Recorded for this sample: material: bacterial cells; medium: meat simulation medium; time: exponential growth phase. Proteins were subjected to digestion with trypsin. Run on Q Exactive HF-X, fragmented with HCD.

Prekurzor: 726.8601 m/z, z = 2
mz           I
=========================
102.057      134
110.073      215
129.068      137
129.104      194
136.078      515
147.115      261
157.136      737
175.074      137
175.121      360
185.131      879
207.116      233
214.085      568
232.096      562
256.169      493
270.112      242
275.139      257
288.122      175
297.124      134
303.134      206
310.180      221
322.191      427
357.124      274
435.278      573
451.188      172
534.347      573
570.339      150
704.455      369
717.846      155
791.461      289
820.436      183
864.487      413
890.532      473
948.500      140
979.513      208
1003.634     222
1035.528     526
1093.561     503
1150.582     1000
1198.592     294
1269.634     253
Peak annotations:
ion	m/z
y1	175.121
y2	322.191
y3	435.278
y4	534.347
y6	704.455
y7	864.487
y8	979.513
y10	1093.561
y11	1150.582
b2	175.074
b3	232.096
b4	303.134
b3-H2O	214.085
a4	275.139
internal GA	129.068
Sequences that fit: {"SSGAGGGDC(cam)GIVLFR": 0.99}
Mods: carbamidomethylation on C9
Theoretical neutral mass: 1451.6827 Da
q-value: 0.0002
Protein: phosphomevalonate kinase (RAK27_09905, A0AAW9K455)
Location: 314-328
Likely co-fragmented peptide: ASEYIVTTESIIK/2 at m/z 727.40, with y1 147.115, b3 288.122, b4 451.188, y7 791.461, y8 890.532